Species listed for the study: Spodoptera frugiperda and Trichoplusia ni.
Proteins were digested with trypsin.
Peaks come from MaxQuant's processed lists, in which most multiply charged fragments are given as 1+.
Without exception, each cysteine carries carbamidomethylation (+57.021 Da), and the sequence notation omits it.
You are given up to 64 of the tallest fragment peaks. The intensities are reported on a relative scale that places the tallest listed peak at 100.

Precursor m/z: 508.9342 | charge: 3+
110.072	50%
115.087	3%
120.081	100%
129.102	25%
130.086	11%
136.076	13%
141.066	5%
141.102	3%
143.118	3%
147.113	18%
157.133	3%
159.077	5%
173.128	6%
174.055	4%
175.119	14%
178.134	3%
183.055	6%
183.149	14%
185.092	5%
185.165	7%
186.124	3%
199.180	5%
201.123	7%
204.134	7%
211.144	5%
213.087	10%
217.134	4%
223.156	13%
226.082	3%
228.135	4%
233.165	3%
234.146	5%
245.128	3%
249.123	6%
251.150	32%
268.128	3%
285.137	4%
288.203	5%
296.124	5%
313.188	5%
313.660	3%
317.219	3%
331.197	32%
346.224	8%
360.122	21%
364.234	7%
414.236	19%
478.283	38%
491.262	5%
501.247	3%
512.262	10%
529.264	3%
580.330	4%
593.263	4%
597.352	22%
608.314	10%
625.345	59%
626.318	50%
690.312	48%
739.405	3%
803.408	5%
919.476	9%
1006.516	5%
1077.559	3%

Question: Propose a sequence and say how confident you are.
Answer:
#1 HLLNFPLPDM(+15.99)PSK - firm

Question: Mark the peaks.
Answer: 110.072 is imm H, 120.081 is imm F, 129.102 is y1-H2O, 130.086 is y1-NH3, 147.113 is y1, 183.149 is internal-PL-CO, 185.092 is internal-PS, 211.144 is internal-PL, 213.087 is internal-PD, 217.134 is internal-FP-CO, 223.156 is a2, 228.135 is internal-LN, 234.146 is y2, 245.128 is internal-FP, 251.150 is b2, 313.188 is y3-H2O, 331.197 is y3, 346.224 is b3-H2O, 360.122 is internal-PDM(+15.99), 364.234 is b3, 414.236 is y4-CH4SO, 478.283 is b4, 529.264 is y5-CH4SO, 593.263 is y5, 597.352 is a5, 608.314 is b5-NH3, 625.345 is b5, 626.318 is y6-CH4SO, 690.312 is y6, 803.408 is y7